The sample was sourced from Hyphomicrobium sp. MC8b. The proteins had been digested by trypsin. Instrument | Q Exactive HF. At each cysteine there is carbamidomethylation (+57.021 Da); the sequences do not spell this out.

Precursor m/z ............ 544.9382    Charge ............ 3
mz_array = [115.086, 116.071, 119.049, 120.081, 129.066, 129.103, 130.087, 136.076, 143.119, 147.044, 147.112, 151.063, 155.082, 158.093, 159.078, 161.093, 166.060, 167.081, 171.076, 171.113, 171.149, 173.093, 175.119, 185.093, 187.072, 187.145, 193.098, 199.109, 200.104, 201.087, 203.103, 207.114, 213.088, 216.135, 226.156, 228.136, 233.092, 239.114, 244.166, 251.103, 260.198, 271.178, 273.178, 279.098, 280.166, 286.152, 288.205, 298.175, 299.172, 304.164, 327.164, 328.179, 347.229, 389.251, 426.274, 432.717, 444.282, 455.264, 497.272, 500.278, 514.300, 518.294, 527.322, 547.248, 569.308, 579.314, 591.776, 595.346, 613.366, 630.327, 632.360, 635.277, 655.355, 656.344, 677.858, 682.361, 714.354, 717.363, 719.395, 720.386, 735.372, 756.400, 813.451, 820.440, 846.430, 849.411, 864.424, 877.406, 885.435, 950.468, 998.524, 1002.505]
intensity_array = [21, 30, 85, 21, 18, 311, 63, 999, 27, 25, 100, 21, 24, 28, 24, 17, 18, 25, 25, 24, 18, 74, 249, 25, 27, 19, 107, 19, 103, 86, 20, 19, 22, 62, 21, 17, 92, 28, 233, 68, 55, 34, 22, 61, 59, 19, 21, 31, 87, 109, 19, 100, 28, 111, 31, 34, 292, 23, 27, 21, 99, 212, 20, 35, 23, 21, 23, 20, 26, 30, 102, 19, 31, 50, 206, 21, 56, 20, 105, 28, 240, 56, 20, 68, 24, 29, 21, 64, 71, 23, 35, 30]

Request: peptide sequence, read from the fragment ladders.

At charge 3+, a precursor m/z of 544.9382 gives a neutral mass of 1631.793 Da.

We read the y series from the C-terminus, starting from water plus a proton (19.018):
y1 175.119: +156.101 = R
y2 288.205: +113.086 = L/I
y3 389.251: +101.046 = T
y4 518.294: +129.043 = E
y5 655.355: +137.061 = H
y6 756.400: +101.045 = T
y7 885.435: +129.035 = E
y8 998.524: +113.089 = L/I
Going from the last y ion to the whole peptide (MH+): 634.28 = unidentified residues

The b ladder begins at 1.007 (a proton) and is read from the N-terminus:
b2 279.098: +278.091 = a gap consistent with D + Y, or F + M, or M + M(+15.99)
b ion 635.277: +356.179 = unidentified residues
b ion 877.406: +242.129 = a gap consistent with E + L/I, or K + N

These steps get as far as [278.091 Da][356.179 Da]LETHETLR, leaving the gaps open. Read L as L or I.

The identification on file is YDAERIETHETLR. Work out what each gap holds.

278.091 = YD (calculated 278.090)
356.179 = AER (calculated 356.181)
The whole peptide comes to 1631.790 Da, against 1631.793 measured.

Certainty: secure, 99%
Labelled peaks: imm. Y (136.076), y1 (175.119), y12 2+ (735.372), y4 (518.294), y11 2+ (677.858), y3 (389.251), y5 2+ (328.179), internal-AE (201.087), internal-AE-CO (173.093), y7 (885.435), a2 (251.103), b7 (877.406), b2 (279.098), y6 (756.400), y8 (998.524), y2-NH3 (271.178), y5 (655.355), a7 (849.411), internal-TH (239.114), y1-NH3 (158.093), internal-DA (187.072), internal-DA-CO (159.078), y9-NH3 2+ (569.308), y2 (288.205), b5 (635.277), internal-ER (286.152)